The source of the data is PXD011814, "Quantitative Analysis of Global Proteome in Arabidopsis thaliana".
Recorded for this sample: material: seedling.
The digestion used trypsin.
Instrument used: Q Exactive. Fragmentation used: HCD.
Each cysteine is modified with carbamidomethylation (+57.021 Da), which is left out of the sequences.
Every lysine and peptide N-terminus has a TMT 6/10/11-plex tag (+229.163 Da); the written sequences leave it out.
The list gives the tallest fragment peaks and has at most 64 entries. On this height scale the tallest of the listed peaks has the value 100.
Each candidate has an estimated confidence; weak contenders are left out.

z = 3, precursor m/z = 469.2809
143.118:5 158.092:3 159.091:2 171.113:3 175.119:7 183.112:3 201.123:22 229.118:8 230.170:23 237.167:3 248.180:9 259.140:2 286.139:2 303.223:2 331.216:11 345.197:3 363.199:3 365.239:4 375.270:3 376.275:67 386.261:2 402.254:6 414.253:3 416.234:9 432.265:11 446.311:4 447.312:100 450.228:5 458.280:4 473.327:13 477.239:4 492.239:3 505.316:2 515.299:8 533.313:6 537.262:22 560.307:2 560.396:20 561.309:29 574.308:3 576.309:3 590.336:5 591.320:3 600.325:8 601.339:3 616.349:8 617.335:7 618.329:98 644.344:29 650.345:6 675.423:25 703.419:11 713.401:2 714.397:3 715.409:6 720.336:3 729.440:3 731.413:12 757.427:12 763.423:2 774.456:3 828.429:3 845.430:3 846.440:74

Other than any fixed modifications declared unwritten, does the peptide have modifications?
The answer is no.

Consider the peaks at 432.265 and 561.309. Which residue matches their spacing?
Observed 129.044, residue mass 129.043, matched to glutamate (E).

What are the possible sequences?
1. TTEGIDLAK | 0.99

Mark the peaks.
143.118: int GI-CO, 171.113: int GI, 201.123: int ID-CO, 229.118: int ID, 230.170: intact tag, 286.139: int GID, 303.223: a1, 331.216: b1, 376.275: y1, 414.253: b2-H2O, 432.265: b2, 447.312: y2, 533.313: a3, 560.396: y3, 561.309: b3, 590.336: a4, 618.329: b4, 675.423: y4, 703.419: precursor^2+, 713.401: b5-H2O, 731.413: b5, 828.429: b6-H2O, 846.440: b6

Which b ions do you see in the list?
b1, b2, b3, b4, b5 and b6.

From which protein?
Heat shock 70 kDa protein 10, mitochondrial (HSP70-10, Q9LDZ0), residues 295 to 303 (shared; other genes: 3).